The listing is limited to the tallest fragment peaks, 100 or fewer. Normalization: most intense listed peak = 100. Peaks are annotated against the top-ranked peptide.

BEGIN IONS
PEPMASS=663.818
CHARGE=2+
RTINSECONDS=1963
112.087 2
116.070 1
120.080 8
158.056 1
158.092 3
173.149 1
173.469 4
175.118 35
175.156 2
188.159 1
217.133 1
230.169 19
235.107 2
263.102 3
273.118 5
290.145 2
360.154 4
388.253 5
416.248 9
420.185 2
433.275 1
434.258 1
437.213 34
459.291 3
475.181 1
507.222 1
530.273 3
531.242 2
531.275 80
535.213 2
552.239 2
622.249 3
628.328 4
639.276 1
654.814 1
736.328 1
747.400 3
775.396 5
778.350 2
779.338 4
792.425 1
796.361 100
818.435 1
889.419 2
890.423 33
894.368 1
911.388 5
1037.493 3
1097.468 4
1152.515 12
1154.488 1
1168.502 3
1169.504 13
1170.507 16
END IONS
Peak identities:
imm(R-NH3): 112.087
imm(F): 120.080
y1-NH3: 158.092
y1: 175.118
intact tag: 230.169
FD-CO internal: 235.107
FD internal: 263.102
y2-NH3: 273.118
y2: 290.145
DPF internal: 360.154
a1: 388.253
b1: 416.248
y3-NH3: 420.185
y3: 437.213
DPFD internal: 475.181
PFDF internal: 507.222
b2: 531.275
y4-NH3: 535.213
y4: 552.239
PFDFD internal: 622.249
b3: 628.328
prec-H2O²⁺: 654.814
a4: 747.400
b4: 775.396
y6-H2O: 778.350
y6-NH3: 779.338
y6: 796.361
b5: 890.423
y7-NH3: 894.368
y7: 911.388
b6: 1037.493
b7: 1152.515
What it could be:
1. [+229.1629]-WDPFDFDR, 0.99
Formula: C60[13C]4H84N13[15N]O17; Cleavages seen: 7 of 7; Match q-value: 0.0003; Protein: homogentisate 1,2-dioxygenase (CTHT_0044520, G0S946); Species: Chaetomium thermophilum; Order taken from the database: none

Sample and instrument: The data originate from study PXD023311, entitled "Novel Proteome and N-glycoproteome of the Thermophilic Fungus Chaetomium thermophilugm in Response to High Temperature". Organism(s): Thermochaetoides thermophila. Sample details: strain: CGMCC 3.17990; material: mycelium; medium: CCM medium; time: 3 days growth; temperature: 30, 50 and 55 °C mixed in one TMT set; fraction: 13. Digestion enzyme: trypsin. The measurements used Q Exactive Plus as the mass spectrometer and HCD for fragmentation.